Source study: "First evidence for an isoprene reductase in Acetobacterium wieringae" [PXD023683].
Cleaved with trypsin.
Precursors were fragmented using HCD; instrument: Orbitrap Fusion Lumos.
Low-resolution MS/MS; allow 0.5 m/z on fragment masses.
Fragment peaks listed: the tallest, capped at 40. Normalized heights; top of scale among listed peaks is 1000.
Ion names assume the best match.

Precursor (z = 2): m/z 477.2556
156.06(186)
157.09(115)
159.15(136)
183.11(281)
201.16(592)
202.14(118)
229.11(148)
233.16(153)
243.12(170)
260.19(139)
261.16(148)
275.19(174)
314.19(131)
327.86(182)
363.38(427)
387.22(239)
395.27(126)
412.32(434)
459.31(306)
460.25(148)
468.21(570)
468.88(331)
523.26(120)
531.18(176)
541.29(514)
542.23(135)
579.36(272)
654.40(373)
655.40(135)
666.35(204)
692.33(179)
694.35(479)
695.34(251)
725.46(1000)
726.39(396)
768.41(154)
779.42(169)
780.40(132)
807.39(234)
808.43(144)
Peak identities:
y3 275.19
y4 412.32
y5 541.29
y6 654.40
y6 2+ 327.86
y7 725.46
y7 2+ 363.38
b2 229.11
b8 807.39
y5-H2O 523.26
a2 201.16
a8 779.42
b4-H2O or y4-NH3 395.27
parent-H2O 2+ 468.21
y6 M+1 655.40
y7 M+1 726.39
b8 M+1 808.43
ID: EVALEHGAK - 99%
PTMs: none; Precursor error: -1.2 ppm; Neutral mass: 952.497 Da